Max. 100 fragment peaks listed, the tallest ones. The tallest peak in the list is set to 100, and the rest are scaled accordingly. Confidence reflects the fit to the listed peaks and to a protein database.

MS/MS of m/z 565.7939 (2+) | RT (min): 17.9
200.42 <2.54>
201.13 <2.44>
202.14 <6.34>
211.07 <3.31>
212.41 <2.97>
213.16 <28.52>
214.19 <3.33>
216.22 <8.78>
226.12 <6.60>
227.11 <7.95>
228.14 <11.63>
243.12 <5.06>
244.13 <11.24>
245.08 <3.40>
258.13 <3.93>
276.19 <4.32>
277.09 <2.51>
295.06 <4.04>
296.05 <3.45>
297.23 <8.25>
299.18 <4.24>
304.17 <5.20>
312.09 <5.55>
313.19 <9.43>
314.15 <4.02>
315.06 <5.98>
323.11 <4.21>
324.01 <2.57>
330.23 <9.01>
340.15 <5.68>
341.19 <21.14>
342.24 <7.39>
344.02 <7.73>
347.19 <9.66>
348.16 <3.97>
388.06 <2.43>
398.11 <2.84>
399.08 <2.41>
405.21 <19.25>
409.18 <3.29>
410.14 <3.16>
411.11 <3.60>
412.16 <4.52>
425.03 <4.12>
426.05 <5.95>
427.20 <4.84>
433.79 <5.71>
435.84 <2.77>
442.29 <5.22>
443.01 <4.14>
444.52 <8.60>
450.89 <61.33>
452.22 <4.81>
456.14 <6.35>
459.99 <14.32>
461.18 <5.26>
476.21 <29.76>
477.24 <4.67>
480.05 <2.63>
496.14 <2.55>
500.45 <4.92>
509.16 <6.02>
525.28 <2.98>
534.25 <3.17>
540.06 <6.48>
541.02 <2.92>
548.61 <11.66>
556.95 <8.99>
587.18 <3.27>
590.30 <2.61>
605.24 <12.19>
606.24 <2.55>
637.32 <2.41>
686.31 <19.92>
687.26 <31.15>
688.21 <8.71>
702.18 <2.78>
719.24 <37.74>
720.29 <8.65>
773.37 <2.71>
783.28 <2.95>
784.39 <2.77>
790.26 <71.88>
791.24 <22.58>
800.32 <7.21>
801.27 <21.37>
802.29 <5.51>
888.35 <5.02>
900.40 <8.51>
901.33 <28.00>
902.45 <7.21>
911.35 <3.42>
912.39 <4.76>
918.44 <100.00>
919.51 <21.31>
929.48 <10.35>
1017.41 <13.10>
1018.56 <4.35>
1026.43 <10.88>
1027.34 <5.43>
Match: IVQANEATER (confidence 0.99)
PTMs: none
Error: +0.4 ppm
Precursor neutral mass: 1129.573 Da
Residues the ladder does not order: E9-R10
What each peak is: 918.44 y8; 790.26 y7; 450.89 y8-H2O^2; 719.24 y6; 476.21 y4; 213.16 b2; 901.33 y8-NH3; 791.24 y7+i; 919.51 y8+i; 341.19 b3; 405.21 y3; 1017.41 y9; 605.24 y5; 313.19 a3; 556.95 precursor-H2O^2; 720.29 y6+i; 900.40 y8-H2O; 902.45 y8-NH3+i; 304.17 y2; 477.24 y4+i; 412.16 b4; 1018.56 y9+i; 323.11 b3-H2O; 606.24 y5+i; 637.32 b6-H2O

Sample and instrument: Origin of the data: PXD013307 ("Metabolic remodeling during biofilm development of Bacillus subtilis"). Species of origin: Bacillus subtilis subsp. subtilis NCIB 3610 = ATCC 6051 = DSM 10. Conditions of this sample: strain: NCIB 3610; material: pellicle biofilm cells; time: 32 h. Proteins were subjected to digestion with trypsin. Frag. method: HCD. Fragment masses are of low resolution, good to about 0.5 m/z.